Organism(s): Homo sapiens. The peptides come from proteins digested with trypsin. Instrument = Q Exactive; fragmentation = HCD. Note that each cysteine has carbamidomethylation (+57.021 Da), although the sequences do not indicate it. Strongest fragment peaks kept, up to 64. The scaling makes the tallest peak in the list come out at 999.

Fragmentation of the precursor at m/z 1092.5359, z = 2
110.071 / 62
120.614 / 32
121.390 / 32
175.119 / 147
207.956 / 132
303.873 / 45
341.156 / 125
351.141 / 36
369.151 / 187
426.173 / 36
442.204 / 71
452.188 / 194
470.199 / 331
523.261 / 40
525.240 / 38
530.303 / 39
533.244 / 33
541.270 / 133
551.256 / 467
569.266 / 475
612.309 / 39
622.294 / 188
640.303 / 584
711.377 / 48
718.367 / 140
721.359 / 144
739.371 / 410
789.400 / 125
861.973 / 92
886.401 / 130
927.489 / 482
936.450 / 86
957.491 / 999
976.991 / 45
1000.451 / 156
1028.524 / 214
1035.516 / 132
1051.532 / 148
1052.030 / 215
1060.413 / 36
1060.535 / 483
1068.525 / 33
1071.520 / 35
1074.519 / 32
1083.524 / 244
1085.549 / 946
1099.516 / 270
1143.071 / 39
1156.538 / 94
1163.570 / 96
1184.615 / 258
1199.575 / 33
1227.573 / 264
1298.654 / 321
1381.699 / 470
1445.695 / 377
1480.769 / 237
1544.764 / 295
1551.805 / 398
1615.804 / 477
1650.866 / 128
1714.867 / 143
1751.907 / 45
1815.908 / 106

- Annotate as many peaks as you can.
  175.119: y_1 +R | 530.303: y_5 | 718.367: y_7 +GM | 789.400: y_8 +A | 957.491: y_10 +PA | 1028.524: y_11 +A | 1085.549: y_12 +G | 1184.615: y_13 +V | 1298.654: y_14 +N | 1445.695: y_15 +M(+15.99) | 1544.764: y_16 +V | 1615.804: y_17 +A | 1714.867: y_18 +V | 1815.908: y_19 +T | 976.991: y_20++ +H | 369.151: b_4 | 470.199: b_5 +T | 569.266: b_6 +V | 640.303: b_7 +A | 739.371: b_8 +V | 886.401: b_9 +M(+15.99) | 1000.451: b_10 +N | 1099.516: b_11 +V | 1156.538: b_12 +G | 1227.573: b_13 +A | 1068.525: y_12-NH3 | 1381.699: y_15-CH4SO | 1480.769: y_16-CH4SO | 1551.805: y_17-CH4SO | 1650.866: y_18-CH4SO | 1751.907: y_19-CH4SO | 351.141: b_4-H2O | 452.188: b_5-H2O | 551.256: b_6-H2O | 622.294: b_7-H2O | 721.359: b_8-H2O | 936.450: b_10-CH4SO | 1035.516: b_11-CH4SO | 1163.570: b_13-CH4SO | 341.156: a_4 | 442.204: a_5 | 541.270: a_6 | 612.309: a_7 | 711.377: a_8 | 1071.520: a_11 | 1199.575: a_13 | 1060.535: p-CH4SO++ | 1083.524: p-H2O++ | 110.071: immonium H

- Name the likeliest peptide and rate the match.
  #1 SGSHTVAVM(+15.99)NVGAPAAGMNAAVR (99%)